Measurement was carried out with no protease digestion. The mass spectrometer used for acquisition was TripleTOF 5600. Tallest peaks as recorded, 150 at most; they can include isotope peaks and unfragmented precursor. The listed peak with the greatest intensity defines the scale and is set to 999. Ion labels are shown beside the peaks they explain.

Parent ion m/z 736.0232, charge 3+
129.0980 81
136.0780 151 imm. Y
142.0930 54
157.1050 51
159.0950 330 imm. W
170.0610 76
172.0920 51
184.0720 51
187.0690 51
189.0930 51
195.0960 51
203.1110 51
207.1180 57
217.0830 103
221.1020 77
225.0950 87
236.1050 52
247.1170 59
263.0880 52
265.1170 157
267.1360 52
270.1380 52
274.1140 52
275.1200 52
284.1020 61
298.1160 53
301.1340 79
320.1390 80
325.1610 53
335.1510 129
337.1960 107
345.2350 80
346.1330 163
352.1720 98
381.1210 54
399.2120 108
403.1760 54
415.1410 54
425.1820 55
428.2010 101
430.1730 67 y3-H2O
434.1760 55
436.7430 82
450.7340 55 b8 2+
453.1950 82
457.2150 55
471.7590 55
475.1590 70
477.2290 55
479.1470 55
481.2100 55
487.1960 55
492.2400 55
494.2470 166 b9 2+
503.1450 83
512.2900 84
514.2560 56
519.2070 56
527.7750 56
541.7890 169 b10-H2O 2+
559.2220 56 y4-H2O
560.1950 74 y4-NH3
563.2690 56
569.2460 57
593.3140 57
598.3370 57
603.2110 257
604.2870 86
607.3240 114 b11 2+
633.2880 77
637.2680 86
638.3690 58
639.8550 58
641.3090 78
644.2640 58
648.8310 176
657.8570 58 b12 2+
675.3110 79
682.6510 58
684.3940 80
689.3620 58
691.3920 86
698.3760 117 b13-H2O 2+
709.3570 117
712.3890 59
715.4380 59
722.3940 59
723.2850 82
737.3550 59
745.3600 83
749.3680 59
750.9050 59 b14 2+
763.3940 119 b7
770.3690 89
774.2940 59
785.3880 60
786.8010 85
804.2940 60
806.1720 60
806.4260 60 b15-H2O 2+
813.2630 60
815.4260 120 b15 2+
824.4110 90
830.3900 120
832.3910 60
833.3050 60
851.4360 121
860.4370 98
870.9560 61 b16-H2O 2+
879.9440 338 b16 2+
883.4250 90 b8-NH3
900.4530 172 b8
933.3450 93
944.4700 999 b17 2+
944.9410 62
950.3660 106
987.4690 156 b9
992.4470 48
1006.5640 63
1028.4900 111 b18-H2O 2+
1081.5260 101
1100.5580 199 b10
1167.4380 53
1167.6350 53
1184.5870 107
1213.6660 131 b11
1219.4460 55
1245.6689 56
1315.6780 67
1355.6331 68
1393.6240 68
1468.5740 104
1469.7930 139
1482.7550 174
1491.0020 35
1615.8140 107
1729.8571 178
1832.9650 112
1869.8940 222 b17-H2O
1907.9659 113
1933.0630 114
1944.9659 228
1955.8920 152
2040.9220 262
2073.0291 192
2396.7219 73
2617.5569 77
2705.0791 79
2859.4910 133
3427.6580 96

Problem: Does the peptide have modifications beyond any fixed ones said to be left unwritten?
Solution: No, none.

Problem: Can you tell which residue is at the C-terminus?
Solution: Asparagine, i.e. N.

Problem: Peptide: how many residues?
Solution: 19 residues long.

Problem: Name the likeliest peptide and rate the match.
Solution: {"APGRYFAHSILTVSEEEWN": 0.99}

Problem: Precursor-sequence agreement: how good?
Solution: Theoretical m/z = 736.0236, thus error = -0.6 ppm.

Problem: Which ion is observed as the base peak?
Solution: For m/z 944.4700, the assignment is b17 2+: the first 17 residues (APGRYFAHSILTVSEEE), charge 2+.